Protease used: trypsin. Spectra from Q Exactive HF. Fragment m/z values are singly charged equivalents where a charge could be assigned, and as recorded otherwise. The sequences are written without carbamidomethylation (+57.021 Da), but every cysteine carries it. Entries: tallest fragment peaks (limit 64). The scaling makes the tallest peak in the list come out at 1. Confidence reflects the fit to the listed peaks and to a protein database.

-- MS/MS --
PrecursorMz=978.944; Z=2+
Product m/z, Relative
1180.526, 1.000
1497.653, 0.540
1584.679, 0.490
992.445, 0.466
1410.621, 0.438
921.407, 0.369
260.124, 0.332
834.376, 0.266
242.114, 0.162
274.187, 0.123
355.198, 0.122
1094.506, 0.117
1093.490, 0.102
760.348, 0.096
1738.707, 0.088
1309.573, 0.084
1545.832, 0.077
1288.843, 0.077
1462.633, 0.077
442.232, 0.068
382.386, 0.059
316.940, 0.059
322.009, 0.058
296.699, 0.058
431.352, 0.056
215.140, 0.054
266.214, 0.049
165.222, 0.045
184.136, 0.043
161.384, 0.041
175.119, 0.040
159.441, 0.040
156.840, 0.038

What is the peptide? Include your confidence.
SATLSSTESTASGMQDEVR
Match probability: 99%
Next best: none close

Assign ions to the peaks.
y1 175.12, int. TL 215.14, b3-H2O 242.11, b3 260.12, y2 274.19, b4-H2O 355.20, b5-H2O 442.23, y7 834.38, y8 921.41, y9 992.45, y10 1093.49, b13 1180.53, y12 1309.57, y13 1410.62, y14 1497.65, y15 1584.68

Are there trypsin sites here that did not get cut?
There are none.